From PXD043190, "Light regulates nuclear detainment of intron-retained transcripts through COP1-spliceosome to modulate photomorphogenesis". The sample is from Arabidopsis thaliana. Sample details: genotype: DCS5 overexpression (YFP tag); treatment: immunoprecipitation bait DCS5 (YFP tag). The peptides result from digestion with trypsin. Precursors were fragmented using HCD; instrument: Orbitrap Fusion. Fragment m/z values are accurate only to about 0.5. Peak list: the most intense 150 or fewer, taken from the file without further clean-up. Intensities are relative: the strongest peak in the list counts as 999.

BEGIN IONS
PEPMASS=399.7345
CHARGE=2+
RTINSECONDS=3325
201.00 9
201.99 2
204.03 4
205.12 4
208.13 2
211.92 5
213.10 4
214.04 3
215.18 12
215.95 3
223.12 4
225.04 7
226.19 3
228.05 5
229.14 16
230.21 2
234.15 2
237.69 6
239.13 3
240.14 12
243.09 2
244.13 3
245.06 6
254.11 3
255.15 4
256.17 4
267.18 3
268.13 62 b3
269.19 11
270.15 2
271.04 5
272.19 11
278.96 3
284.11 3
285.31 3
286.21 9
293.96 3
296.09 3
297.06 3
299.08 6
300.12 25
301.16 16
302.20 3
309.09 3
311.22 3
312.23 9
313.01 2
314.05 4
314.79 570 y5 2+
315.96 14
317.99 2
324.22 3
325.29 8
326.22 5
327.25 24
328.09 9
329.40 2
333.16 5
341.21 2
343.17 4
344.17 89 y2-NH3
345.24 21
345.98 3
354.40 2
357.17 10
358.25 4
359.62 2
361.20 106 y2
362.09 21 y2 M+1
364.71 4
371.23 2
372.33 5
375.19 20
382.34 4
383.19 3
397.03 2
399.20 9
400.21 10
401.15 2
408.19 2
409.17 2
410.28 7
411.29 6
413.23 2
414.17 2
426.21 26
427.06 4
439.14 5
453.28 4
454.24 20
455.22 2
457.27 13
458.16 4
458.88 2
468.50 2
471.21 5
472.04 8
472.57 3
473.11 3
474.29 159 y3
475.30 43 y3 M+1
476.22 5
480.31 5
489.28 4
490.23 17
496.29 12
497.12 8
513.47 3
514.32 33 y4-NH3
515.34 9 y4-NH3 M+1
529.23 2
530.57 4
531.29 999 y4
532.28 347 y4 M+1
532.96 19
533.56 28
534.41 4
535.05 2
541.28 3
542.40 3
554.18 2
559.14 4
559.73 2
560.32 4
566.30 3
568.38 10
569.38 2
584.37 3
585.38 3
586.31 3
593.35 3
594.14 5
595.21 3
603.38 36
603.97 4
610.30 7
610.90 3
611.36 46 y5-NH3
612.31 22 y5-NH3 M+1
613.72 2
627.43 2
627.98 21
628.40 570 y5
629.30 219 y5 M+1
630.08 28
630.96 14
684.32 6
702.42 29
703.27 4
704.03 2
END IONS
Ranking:
* GLPGLWR | near certain
Mods: none; Formula: C38H59N11O8; Calculated monoisotopic mass: 797.4548 Da; Mass error: -0.5 ppm; Measured neutral mass: 797.454 Da; Residues whose order the peaks leave open: G1-L2, W6-R7